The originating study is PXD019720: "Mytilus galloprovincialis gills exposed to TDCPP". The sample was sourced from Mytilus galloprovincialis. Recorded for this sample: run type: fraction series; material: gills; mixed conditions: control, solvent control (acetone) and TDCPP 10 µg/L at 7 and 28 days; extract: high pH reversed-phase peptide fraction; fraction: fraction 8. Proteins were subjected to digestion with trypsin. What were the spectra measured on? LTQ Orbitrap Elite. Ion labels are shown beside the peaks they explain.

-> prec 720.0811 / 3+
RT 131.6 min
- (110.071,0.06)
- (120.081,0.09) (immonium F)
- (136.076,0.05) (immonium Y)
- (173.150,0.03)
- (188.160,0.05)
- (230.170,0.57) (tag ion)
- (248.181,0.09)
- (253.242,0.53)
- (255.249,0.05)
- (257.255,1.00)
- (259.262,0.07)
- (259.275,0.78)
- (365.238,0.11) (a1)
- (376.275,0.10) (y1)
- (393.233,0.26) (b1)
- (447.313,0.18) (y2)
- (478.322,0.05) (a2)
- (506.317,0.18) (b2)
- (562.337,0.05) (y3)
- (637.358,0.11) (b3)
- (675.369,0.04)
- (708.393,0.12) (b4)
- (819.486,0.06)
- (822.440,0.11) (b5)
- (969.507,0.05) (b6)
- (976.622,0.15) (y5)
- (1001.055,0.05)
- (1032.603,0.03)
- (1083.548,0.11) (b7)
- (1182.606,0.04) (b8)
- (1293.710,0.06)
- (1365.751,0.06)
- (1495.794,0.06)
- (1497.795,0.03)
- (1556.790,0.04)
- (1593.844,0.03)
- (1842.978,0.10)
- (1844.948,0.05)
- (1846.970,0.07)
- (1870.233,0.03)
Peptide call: (tmt)-YIMANFNVGK(tmt)DAK(tmt) (99%)
Formula: C90[13C]12H163N20[15N]3O25S; Calculated mass: 2157.2225 Da; Precursor mass error: -0.5 ppm; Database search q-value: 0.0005; Residues the ladder does not order: G9-K10